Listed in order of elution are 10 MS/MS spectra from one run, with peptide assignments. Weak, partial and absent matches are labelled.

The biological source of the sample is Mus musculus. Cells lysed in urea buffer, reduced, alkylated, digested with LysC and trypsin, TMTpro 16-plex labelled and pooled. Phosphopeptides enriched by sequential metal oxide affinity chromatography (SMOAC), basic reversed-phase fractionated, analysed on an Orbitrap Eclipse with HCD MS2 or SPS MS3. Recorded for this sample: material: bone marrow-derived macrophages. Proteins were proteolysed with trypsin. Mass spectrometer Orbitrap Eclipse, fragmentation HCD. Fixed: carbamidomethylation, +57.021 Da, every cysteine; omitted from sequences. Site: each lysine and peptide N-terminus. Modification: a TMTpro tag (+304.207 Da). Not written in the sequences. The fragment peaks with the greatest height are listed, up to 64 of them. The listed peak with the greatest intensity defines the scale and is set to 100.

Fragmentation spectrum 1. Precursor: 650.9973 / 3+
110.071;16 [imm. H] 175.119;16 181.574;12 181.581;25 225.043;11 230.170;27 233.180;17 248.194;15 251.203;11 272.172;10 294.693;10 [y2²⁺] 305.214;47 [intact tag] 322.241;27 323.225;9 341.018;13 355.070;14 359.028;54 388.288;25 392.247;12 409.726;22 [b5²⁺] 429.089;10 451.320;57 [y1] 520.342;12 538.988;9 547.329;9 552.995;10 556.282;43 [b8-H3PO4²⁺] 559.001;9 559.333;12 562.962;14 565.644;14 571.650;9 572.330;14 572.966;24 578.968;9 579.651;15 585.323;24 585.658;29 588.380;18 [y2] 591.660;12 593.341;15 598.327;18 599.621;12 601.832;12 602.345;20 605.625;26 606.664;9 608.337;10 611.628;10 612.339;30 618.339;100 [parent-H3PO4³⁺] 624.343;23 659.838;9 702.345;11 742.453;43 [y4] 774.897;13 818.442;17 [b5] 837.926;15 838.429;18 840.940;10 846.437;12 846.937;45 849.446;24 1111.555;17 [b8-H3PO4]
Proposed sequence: GQRGDSHS(ph)PGHK
Conf.: 0.80
Could also be: GQRGDS(ph)HSPGHK [0.10]
The fragments leave the site open.
Precursor neutral mass: 1949.970 Da

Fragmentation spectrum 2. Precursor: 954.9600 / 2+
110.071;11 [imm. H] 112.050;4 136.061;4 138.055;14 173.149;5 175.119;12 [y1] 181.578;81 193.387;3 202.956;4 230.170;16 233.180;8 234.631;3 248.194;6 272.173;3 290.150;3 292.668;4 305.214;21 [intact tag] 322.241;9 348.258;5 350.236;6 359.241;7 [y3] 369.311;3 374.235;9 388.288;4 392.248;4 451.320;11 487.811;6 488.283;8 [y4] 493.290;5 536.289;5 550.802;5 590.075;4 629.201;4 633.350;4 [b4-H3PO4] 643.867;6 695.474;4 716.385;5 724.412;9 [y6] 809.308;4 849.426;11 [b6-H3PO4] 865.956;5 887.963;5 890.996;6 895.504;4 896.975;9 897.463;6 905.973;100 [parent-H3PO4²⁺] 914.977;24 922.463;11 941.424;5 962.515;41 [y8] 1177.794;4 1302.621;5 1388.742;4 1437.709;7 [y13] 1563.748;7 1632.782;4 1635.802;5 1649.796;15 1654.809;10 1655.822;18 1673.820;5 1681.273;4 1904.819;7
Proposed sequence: S(ph)TSATDTHHVELAR
Conf.: 0.60
Could also be: STS(ph)ATDTHHVELAR [0.35]
The fragments leave the site open.
Precursor neutral mass: 1907.905 Da

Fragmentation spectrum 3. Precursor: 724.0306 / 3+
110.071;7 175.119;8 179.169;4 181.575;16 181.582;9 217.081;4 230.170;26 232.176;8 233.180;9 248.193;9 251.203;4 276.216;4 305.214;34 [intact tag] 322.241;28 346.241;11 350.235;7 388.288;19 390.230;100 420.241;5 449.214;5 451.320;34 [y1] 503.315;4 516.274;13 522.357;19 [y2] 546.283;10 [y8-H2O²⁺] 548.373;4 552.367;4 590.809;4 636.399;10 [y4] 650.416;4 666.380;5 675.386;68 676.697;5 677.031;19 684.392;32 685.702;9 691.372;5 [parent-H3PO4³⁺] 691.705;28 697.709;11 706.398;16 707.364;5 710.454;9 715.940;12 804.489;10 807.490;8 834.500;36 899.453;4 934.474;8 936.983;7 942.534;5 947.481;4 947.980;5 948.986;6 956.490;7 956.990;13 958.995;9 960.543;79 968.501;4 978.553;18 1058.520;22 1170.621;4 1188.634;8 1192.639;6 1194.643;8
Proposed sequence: Y(ph)RQQTSEQEGGAK
Conf.: 0.55
Could also be: YRQQTS(ph)EQEGGAK [0.25]; YRQQT(ph)SEQEGGAK [0.05]
The fragments leave the site open.
Precursor neutral mass: 2169.070 Da

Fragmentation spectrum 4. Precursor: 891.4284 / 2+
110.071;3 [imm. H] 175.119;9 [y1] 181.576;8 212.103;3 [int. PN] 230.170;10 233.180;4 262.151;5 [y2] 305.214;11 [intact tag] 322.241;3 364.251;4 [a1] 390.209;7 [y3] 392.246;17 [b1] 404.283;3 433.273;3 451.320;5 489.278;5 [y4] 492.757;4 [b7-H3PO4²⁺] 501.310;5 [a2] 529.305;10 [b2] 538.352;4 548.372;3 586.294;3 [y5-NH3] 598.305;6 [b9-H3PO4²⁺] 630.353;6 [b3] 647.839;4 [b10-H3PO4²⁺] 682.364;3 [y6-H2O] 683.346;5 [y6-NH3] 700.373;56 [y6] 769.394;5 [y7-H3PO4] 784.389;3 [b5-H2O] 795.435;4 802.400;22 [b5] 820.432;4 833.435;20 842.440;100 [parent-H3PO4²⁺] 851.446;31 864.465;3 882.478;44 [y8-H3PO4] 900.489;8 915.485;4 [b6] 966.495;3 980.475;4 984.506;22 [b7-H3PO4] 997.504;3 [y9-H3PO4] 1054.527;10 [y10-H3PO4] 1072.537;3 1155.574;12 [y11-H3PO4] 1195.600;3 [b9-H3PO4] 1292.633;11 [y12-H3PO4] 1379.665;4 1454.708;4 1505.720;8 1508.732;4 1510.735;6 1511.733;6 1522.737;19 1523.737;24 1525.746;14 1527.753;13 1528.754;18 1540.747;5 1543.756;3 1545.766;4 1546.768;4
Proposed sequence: SHTGDLS(ph)PNVQSR
Conf.: 0.99
Explained intensity: 61%; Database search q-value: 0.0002; Precursor neutral mass: 1780.842 Da

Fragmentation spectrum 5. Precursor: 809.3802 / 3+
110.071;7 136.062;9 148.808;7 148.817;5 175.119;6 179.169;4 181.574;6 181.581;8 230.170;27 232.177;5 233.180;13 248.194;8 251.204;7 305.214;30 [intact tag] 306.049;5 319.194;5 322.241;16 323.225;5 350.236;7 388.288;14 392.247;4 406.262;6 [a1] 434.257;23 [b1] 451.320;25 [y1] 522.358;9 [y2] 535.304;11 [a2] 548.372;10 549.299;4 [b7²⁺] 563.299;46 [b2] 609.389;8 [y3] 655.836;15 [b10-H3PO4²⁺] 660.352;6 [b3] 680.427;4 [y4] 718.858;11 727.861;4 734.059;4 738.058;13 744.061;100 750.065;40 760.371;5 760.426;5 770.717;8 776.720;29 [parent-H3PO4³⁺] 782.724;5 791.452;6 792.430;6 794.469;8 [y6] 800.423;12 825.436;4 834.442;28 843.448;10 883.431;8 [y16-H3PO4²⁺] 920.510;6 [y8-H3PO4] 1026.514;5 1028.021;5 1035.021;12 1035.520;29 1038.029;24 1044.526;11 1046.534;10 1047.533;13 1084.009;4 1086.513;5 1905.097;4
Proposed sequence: EEPPPSRSGS(ph)GS(ph)GGASAK
Conf.: 0.70
Could also be: EEPPPSRS(ph)GSGS(ph)GGASAK [0.25]
The fragments leave the site open.
Precursor neutral mass: 2425.119 Da

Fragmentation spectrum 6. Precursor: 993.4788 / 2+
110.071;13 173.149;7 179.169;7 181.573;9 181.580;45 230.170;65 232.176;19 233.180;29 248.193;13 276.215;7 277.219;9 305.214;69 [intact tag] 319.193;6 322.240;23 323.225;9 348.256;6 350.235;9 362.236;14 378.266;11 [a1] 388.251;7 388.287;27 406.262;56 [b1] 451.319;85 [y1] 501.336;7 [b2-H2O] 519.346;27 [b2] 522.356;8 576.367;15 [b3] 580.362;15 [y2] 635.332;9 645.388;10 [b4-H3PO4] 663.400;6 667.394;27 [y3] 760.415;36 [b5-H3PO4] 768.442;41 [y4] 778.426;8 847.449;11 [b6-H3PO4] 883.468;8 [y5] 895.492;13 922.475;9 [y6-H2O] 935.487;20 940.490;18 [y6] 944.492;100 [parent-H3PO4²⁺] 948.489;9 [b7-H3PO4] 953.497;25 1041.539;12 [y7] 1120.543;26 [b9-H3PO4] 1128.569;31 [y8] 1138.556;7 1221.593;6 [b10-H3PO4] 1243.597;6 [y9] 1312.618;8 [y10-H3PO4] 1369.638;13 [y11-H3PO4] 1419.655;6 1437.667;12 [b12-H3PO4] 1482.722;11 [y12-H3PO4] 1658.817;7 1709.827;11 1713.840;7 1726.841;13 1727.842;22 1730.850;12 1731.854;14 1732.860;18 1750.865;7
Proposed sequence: TLGS(ph)DSTGDTSEK
Conf.: 0.55
Could also be: TLGSDS(ph)TGDTSEK [0.45]
The fragments leave the site open.
Precursor neutral mass: 1984.943 Da

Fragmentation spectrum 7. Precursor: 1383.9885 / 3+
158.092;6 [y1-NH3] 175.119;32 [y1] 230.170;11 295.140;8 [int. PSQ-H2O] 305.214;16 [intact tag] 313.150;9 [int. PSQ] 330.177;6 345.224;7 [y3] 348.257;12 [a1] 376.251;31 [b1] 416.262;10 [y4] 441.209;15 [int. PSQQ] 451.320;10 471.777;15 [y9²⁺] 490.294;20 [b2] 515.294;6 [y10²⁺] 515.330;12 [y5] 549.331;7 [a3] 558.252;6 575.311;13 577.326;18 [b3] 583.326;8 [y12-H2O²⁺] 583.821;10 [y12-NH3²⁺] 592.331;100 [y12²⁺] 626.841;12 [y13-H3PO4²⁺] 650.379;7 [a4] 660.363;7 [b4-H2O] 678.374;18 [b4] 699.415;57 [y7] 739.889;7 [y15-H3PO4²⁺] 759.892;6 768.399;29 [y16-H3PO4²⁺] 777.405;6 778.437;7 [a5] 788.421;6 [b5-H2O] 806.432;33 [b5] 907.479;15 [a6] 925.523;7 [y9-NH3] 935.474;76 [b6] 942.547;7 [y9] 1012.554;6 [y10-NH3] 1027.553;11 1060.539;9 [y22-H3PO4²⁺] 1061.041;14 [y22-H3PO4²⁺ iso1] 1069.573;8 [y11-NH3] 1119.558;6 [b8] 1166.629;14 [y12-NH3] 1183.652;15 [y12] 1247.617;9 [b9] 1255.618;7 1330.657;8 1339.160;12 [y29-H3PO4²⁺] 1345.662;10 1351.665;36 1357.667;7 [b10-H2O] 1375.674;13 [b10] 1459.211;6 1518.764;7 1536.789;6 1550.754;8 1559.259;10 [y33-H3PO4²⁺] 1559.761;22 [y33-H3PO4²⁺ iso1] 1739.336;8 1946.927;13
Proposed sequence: ANSTQEPSQQPASSGASPLSASEGPES(ph)PGSSRPSVAGLR
Conf.: 0.98
Explained intensity: 81%; Precursor neutral mass: 4148.944 Da

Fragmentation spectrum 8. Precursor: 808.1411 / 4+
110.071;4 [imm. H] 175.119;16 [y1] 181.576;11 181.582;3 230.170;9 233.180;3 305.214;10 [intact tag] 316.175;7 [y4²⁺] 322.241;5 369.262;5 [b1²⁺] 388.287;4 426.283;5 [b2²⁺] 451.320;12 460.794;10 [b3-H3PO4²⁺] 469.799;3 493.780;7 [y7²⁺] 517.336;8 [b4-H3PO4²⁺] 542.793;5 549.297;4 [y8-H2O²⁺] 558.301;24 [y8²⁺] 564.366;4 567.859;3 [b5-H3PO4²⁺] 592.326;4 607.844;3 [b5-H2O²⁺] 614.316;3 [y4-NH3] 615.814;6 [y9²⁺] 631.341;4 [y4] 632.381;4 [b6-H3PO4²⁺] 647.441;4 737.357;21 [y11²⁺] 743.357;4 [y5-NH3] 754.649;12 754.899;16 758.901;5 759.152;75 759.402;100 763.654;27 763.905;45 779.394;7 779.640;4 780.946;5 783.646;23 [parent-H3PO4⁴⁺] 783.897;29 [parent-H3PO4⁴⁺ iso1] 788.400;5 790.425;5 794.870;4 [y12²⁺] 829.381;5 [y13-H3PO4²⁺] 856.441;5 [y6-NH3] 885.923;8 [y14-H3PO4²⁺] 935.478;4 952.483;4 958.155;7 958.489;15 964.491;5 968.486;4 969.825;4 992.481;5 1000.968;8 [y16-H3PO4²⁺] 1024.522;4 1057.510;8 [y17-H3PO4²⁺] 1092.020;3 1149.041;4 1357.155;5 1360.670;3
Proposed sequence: KNS(ph)ITEIS(ph)DNEDELLEYHRR
Conf.: 0.99
Explained intensity: 35%; Precursor neutral mass: 3228.535 Da

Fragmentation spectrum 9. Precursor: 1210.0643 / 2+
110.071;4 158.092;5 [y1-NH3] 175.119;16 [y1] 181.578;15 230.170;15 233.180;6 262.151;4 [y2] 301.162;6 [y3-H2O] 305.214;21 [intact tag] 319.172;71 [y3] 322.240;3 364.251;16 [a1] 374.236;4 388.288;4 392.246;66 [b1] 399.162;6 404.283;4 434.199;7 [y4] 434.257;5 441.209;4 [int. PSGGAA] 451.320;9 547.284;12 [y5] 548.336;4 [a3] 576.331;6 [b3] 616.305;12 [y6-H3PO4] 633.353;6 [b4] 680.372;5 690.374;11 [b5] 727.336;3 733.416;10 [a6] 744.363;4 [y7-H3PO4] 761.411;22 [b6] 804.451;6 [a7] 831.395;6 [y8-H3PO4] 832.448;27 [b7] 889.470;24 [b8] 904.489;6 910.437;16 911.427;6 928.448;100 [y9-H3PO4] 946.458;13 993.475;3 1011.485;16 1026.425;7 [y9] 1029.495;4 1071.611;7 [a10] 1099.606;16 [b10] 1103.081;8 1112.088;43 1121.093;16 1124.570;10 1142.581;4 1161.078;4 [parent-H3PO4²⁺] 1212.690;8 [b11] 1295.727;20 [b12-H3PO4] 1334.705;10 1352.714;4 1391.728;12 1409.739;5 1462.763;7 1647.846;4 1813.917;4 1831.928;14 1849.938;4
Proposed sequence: SPSGGAAGPLLT(ph)PSQS(ph)LDGSR
Conf.: 0.98
Explained intensity: 64%; Precursor neutral mass: 2418.114 Da

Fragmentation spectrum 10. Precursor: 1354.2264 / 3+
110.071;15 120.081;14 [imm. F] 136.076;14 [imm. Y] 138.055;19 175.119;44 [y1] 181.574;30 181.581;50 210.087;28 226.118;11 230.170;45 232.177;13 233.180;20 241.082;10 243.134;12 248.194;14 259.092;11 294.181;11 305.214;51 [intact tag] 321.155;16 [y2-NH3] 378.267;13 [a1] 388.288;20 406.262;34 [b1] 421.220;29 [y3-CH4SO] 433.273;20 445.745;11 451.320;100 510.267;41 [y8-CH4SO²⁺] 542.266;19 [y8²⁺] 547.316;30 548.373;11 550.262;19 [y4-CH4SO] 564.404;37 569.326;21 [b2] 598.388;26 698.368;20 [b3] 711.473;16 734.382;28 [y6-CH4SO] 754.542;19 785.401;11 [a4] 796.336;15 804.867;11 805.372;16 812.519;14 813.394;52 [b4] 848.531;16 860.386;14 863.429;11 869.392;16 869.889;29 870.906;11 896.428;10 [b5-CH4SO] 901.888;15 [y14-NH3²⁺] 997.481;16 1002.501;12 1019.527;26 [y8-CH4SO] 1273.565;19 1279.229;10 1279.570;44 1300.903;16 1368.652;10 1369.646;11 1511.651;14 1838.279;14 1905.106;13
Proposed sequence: TYEDM(ox)T(ph)LEELEENEDEFSEEDERAIEM(ox)YR
Conf.: 0.55
Could also be: anything else [0.45]
Precursor neutral mass: 4059.657 Da